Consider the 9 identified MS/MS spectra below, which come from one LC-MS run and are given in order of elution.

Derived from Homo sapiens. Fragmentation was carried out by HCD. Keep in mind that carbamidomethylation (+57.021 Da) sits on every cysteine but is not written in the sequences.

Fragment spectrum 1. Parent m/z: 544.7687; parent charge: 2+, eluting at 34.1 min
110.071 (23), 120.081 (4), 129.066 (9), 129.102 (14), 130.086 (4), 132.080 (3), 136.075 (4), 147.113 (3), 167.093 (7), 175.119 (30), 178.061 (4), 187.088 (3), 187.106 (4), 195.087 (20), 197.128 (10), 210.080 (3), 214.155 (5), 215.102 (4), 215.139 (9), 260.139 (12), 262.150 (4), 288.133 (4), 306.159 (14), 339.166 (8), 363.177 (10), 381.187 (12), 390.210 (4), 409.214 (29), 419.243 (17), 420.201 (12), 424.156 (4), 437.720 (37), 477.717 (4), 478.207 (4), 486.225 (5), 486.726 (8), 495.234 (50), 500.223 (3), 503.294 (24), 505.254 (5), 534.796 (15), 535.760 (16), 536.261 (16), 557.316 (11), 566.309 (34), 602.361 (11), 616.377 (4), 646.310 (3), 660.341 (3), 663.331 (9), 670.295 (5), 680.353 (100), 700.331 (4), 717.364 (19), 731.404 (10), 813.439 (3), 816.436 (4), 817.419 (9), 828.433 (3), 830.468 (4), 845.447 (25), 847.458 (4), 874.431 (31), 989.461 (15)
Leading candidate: VDGHNFIMR
Estimated probability: 0.99
Alternative assignments: n/a
Formula: C47H73N15O13S
Calculated monoisotopic mass: 1087.5233 Da
Explained intensity: 62%
From protein: CMP-N-acetylneuraminate-beta-galactosamide-alpha-2,3-sialyltransferase 2 (ST3GAL2, Q16842)
Species: Homo sapiens
Measured neutral mass: 1087.523 Da
What each peak is: 110.071 imm. H; 120.081 imm. F; 167.093 GH-CO internal; 175.119 y1; 187.106 a2; 195.087 GH internal; 215.102 b2; 306.159 y2; 409.214 y6++; 419.243 y3; 424.156 DGHN internal; 437.720 y7++; 486.225 y8-H2O++; 486.726 y8-NH3++; 495.234 y8++; 535.760 precursor-H2O++; 536.261 precursor-H2O++ 13C; 566.309 y4; 663.331 y5-NH3; 670.295 b6; 680.353 y5; 817.419 y6; 874.431 y7; 989.461 y8

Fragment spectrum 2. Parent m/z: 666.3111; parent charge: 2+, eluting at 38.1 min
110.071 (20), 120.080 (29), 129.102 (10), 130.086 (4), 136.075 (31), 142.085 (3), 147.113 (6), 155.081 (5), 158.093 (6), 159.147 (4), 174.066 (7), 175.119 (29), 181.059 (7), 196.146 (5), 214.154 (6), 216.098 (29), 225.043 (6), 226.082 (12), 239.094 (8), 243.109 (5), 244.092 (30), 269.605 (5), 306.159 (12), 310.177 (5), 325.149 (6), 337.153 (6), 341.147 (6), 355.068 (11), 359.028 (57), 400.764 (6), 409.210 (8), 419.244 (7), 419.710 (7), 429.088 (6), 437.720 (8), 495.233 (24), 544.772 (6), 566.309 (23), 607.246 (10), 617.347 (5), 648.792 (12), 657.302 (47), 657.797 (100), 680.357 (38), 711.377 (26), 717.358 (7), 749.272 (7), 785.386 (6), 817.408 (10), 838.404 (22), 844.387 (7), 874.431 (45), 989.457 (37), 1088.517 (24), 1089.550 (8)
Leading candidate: QDVDGHNFIMR
Estimated probability: 0.99
Alternative assignments: n/a
Formula: C56H86N18O18S
Calculated monoisotopic mass: 1330.6088 Da
Explained intensity: 62%
From protein: CMP-N-acetylneuraminate-beta-galactosamide-alpha-2,3-sialyltransferase 2 (ST3GAL2, Q16842)
Species: Homo sapiens
Measured neutral mass: 1330.608 Da
What each peak is: 110.071 imm. H; 120.080 imm. F; 158.093 y1-NH3; 175.119 y1; 216.098 a2; 226.082 b2-H2O; 244.092 b2; 306.159 y2; 325.149 b3-H2O; 409.210 y6++; 419.244 y3; 437.720 y7++; 495.233 y8++; 544.772 y9++; 566.309 y4; 657.302 precursor-H2O++; 657.797 precursor-NH3++; 680.357 y5; 817.408 y6; 874.431 y7; 989.457 y8; 1088.517 y9

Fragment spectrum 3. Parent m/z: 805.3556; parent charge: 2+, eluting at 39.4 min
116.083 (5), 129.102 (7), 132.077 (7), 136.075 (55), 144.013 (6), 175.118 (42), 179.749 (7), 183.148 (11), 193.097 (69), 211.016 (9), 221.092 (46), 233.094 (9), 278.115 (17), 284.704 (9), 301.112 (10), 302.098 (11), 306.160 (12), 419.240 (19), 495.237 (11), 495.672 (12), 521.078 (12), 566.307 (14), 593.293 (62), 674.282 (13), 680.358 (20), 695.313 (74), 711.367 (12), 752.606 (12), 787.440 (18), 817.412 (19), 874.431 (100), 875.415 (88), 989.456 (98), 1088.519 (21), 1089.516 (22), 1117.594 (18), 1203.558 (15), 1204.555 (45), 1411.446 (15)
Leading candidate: GYGQ[+0.9840]DVDGHNFIMR
Estimated probability: 0.99
Alternative assignments: n/a
Formula: C69H100N20O23S
Calculated monoisotopic mass: 1608.6991 Da
Explained intensity: 63%
From protein: CMP-N-acetylneuraminate-beta-galactosamide-alpha-2,3-sialyltransferase 2 (ST3GAL2, Q16842)
Species: Homo sapiens
Measured neutral mass: 1608.697 Da
What each peak is: 136.075 imm. Y; 175.118 y1; 193.097 a2; 221.092 b2; 278.115 b3; 302.098 GQ[+0.9840]D internal; 306.160 y2; 419.240 y3; 495.237 y8++; 566.307 y4; 680.358 y5; 695.313 y12++; 817.412 y6; 874.431 y7; 989.456 y8; 1088.519 y9; 1089.516 y9 13C; 1203.558 y10

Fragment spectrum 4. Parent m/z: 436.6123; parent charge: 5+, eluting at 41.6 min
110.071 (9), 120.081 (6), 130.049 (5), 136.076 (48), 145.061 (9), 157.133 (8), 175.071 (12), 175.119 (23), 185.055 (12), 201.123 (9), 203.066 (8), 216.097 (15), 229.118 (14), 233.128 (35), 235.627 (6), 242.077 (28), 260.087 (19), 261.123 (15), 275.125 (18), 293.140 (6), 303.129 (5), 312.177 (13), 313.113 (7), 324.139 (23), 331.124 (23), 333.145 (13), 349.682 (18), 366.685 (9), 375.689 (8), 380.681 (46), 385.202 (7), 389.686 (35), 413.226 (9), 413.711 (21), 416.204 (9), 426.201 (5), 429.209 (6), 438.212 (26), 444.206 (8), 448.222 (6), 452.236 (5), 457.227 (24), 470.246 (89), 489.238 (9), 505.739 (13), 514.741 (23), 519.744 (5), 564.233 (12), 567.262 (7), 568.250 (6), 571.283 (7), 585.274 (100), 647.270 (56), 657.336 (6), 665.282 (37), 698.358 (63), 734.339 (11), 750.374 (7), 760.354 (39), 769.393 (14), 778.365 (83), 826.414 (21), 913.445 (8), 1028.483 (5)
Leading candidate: HHSMATLPYLDSGALDGTHR
Estimated probability: 0.99
Alternative assignments: n/a
Formula: C93H143N29O30S
Calculated monoisotopic mass: 2178.0276 Da
Explained intensity: 93%
From protein: CMP-N-acetylneuraminate-beta-galactosamide-alpha-2,3-sialyltransferase 2 (ST3GAL2, Q16842)
Species: Homo sapiens
Measured neutral mass: 2178.025 Da
What each peak is: 110.071 imm. H; 136.076 imm. Y; 145.061 SG internal; 175.071 DS-CO internal; 175.119 y1; 185.055 DS-H2O internal; 201.123 LD-CO internal; 203.066 DS internal; 216.097 SGA internal; 229.118 LD internal; 233.128 PY-CO internal; 235.627 y4++; 242.077 DSG-H2O internal; 260.087 DSG internal; 261.123 PY internal; 275.125 b2; 293.140 y5++; 312.177 y2; 324.139 b6-H2O++; 331.124 DSGA internal; 333.145 b6++; 349.682 y6++; 380.681 b7-H2O++; 385.202 y7++; 389.686 b7++; 413.226 y3; 413.711 y8++; 429.209 b8-H2O++; 438.212 b8++; 448.222 y9-H2O++; 452.236 y4-H2O; 457.227 y9++; 470.246 y4; 489.238 PYLD internal; 505.739 y10-H2O++; 514.741 y10++; 519.744 b9++; 564.233 b5; 567.262 y5-H2O; 568.250 y5-NH3; 571.283 y11++; 585.274 y5; 647.270 b6-H2O; 665.282 b6; 698.358 y6; 750.374 a7; 760.354 b7-H2O; 769.393 y7; 778.365 b7; 826.414 y8; 913.445 y9; 1028.483 y10

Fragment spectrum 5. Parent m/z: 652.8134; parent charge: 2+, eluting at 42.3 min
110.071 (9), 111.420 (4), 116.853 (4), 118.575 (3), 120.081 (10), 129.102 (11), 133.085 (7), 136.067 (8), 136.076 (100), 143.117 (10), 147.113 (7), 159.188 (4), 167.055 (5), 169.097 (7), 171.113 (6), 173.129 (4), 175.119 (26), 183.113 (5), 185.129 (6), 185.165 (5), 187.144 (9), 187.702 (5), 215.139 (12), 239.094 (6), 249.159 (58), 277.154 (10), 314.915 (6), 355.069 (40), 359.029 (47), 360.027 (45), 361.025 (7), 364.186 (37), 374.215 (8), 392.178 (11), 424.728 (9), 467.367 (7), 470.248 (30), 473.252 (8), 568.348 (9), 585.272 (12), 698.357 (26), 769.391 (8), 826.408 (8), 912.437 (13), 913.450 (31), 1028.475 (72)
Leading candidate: YLDSGALDGTHR
Estimated probability: 0.99
Alternative assignments: n/a
Formula: C55H85N17O20
Calculated monoisotopic mass: 1303.6157 Da
Explained intensity: 57%
From protein: CMP-N-acetylneuraminate-beta-galactosamide-alpha-2,3-sialyltransferase 2 (ST3GAL2, Q16842)
Species: Homo sapiens
Measured neutral mass: 1303.612 Da
What each peak is: 110.071 imm. H; 136.076 imm. Y; 175.119 y1; 185.129 AL internal; 249.159 a2; 277.154 b2; 364.186 a3; 392.178 b3; 470.248 y4; 585.272 y5; 698.357 y6; 769.391 y7; 826.408 y8; 913.450 y9; 1028.475 y10

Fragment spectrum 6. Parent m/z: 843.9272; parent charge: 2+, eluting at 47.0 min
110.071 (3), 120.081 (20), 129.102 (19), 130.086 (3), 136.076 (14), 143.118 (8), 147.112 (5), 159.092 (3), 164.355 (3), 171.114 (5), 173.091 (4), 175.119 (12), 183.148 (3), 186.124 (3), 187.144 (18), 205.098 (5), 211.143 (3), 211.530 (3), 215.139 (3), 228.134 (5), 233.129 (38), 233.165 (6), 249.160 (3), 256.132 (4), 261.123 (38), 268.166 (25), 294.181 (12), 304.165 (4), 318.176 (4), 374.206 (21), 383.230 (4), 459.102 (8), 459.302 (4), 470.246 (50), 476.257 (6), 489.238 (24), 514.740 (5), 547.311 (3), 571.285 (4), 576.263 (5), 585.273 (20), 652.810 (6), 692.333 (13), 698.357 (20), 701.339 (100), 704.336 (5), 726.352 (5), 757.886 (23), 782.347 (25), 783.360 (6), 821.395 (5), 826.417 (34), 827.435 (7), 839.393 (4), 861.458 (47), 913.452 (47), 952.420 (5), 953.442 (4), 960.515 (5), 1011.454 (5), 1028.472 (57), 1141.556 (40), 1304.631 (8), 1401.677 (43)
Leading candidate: ATLPYLDSGALDGTHR
Estimated probability: 0.99
Alternative assignments: n/a
Formula: C73H115N21O25
Calculated monoisotopic mass: 1685.8373 Da
Explained intensity: 71%
From protein: CMP-N-acetylneuraminate-beta-galactosamide-alpha-2,3-sialyltransferase 2 (ST3GAL2, Q16842)
Species: Homo sapiens
Measured neutral mass: 1685.840 Da
What each peak is: 110.071 imm. H; 136.076 imm. Y; 173.091 b2; 175.119 y1; 183.148 LP-CO internal; 187.144 TL-CO internal; 211.143 LP internal; 215.139 TL internal; 233.129 PY-CO internal; 261.123 PY internal; 268.166 b3-H2O; 374.206 LPY internal; 383.230 b4; 470.246 y4; 514.740 y10++; 571.285 y11++; 576.263 PYLDS internal; 585.273 y5; 652.810 y12++; 692.333 y13-H2O++; 698.357 y6; 701.339 y13++; 757.886 y14++; 826.417 y8; 913.452 y9; 1011.454 y10-NH3; 1028.472 y10; 1141.556 y11; 1304.631 y12; 1401.677 y13

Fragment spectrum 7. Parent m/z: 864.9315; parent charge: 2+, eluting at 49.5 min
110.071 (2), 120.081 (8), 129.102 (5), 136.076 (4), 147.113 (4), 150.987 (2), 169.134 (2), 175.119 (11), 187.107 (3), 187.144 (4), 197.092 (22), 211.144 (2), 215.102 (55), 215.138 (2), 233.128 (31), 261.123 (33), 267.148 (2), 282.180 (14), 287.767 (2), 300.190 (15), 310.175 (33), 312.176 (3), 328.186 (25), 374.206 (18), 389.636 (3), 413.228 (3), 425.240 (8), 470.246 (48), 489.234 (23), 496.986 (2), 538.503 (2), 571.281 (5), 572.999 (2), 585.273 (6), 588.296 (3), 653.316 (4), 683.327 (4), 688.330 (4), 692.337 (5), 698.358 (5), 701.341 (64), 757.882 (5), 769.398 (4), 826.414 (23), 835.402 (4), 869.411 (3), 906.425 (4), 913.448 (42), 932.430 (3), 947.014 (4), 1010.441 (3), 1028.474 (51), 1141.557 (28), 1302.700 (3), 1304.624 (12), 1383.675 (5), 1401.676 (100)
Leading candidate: [+42.0106]-ATLPYLDSGALDGTHR
Estimated probability: 0.99
Alternative assignments: n/a
Formula: C75H117N21O26
Calculated monoisotopic mass: 1727.8479 Da
Explained intensity: 89%
From protein: CMP-N-acetylneuraminate-beta-galactosamide-alpha-2,3-sialyltransferase 2 (ST3GAL2, Q16842)
Species: Homo sapiens
Measured neutral mass: 1727.848 Da
What each peak is: 110.071 imm. H; 136.076 imm. Y; 175.119 y1; 187.107 a2; 187.144 TL-CO internal; 197.092 b2-H2O; 211.144 LP internal; 215.102 b2; 215.138 TL internal; 233.128 PY-CO internal; 261.123 PY internal; 300.190 a3; 310.175 b3-H2O; 312.176 y2; 328.186 b3; 374.206 LPY internal; 413.228 y3; 425.240 b4; 470.246 y4; 489.234 PYLD internal; 571.281 y11++; 585.273 y5; 588.296 b5; 692.337 y13-H2O++; 698.358 y6; 701.341 y13++; 757.882 y14++; 769.398 y7; 826.414 y8; 913.448 y9; 1028.474 y10; 1141.557 y11; 1304.624 y12; 1383.675 y13-H2O; 1401.676 y13

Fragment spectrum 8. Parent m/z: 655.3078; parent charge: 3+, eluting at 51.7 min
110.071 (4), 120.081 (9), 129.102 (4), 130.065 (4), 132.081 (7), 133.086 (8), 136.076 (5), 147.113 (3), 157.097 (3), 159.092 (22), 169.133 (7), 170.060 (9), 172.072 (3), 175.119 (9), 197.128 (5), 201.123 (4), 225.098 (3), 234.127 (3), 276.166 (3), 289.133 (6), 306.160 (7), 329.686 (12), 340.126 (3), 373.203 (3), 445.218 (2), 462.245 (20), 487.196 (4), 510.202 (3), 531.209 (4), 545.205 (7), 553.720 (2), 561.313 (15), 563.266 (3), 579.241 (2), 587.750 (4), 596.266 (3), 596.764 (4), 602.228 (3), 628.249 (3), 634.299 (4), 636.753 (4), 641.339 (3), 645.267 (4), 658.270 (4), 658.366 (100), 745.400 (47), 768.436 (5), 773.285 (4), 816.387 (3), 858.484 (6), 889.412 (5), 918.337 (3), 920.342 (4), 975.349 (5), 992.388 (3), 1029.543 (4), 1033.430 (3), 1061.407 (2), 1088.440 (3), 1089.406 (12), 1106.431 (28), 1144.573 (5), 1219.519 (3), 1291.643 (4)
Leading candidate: WFDSHFDGNISPVWTR
Estimated probability: 0.99
Alternative assignments: n/a
Formula: C92H122N24O25
Calculated monoisotopic mass: 1962.9013 Da
Explained intensity: 74%
From protein: CMP-N-acetylneuraminate-beta-galactosamide-alpha-2,3-sialyltransferase 2 (ST3GAL2, Q16842)
Species: Homo sapiens
Measured neutral mass: 1962.902 Da
What each peak is: 110.071 imm. H; 120.081 imm. F; 159.092 imm. W; 169.133 PV-CO internal; 172.072 GN internal; 175.119 y1; 197.128 PV internal; 201.123 IS internal; 225.098 SH internal; 276.166 y2; 306.160 a2; 329.686 y5++; 340.126 DSH internal; 373.203 y6++; 445.218 y3-NH3; 462.245 y3; 487.196 FDSH internal; 545.205 b9-NH3++; 553.720 b9++; 561.313 y4; 641.339 y5-NH3; 645.267 b11-NH3++; 658.366 y5; 745.400 y6; 858.484 y7; 889.412 y15++; 992.388 b8; 1029.543 y9; 1089.406 b9-NH3; 1106.431 b9; 1144.573 y10; 1219.519 b10; 1291.643 y11

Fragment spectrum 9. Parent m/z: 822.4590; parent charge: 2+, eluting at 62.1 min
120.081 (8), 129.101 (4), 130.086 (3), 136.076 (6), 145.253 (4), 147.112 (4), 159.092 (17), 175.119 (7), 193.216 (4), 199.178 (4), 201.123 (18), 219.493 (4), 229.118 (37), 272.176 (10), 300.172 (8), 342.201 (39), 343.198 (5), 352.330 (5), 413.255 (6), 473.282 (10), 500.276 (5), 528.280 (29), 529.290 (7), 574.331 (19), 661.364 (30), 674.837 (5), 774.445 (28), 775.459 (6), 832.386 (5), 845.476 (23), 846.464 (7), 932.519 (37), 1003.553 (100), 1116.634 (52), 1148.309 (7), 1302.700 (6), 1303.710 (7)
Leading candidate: DLLWIASALSTGQIR
Estimated probability: 0.99
Alternative assignments: n/a
Formula: C74H122N20O22
Calculated monoisotopic mass: 1642.9043 Da
Explained intensity: 85%
From protein: CMP-N-acetylneuraminate-beta-galactosamide-alpha-2,3-sialyltransferase 2 (ST3GAL2, Q16842)
Species: Homo sapiens
Measured neutral mass: 1642.903 Da
What each peak is: 159.092 imm. W; 175.119 y1; 201.123 a2; 229.118 b2; 272.176 LW-CO internal; 300.172 LW internal; 342.201 b3; 343.198 IASA internal; 413.255 LLW internal; 473.282 y4; 528.280 b4; 574.331 y5; 661.364 y6; 774.445 y7; 845.476 y8; 932.519 y9; 1003.553 y10; 1116.634 y11; 1302.700 y12; 1303.710 y12 13C